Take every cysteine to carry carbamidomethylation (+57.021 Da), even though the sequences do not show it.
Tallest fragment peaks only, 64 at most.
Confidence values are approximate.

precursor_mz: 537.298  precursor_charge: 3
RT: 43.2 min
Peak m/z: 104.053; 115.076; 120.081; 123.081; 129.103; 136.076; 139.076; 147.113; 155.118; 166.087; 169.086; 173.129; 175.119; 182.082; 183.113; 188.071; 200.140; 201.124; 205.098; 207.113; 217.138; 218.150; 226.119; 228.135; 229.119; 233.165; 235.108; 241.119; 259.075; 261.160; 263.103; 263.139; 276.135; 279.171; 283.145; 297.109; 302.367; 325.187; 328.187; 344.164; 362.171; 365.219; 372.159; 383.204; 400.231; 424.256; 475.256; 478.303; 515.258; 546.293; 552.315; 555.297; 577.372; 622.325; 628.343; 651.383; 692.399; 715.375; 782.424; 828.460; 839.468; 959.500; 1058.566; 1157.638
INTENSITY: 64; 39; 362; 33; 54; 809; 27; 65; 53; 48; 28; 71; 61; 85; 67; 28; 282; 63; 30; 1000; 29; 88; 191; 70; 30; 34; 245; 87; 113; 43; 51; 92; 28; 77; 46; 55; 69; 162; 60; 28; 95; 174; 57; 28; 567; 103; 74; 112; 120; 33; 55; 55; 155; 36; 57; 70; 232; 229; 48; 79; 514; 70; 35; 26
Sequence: NLPQVVMISIDPQR (firm)
Formula: C70H120N20O21S | Share of listed intensity explained: 28% | Bonds covered: 11 of 13 | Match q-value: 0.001 | Measured neutral mass: 1608.872 Da | Order not shown by the fragments: N1-L2, P12-Q13
Fragment matches:
* 104.053 = imm M
* 175.119 = y1
* 200.140 = a2
* 228.135 = b2
* 325.187 = b3
* 383.204 = y3-NH3
* 400.231 = y3
* 424.256 = internal PQVV
* 515.258 = y4
* 552.315 = b5
* 555.297 = internal PQVVM
* 628.343 = y5
* 651.383 = b6
* 715.375 = y6
* 782.424 = b7
* 828.460 = y7
* 959.500 = y8
* 1058.566 = y9
* 1157.638 = y10

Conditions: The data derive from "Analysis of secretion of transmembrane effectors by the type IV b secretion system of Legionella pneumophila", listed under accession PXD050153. Origin (species): Legionella pneumophila. Proteins were proteolysed with trypsin. Data were collected with HCD fragmentation on Q Exactive.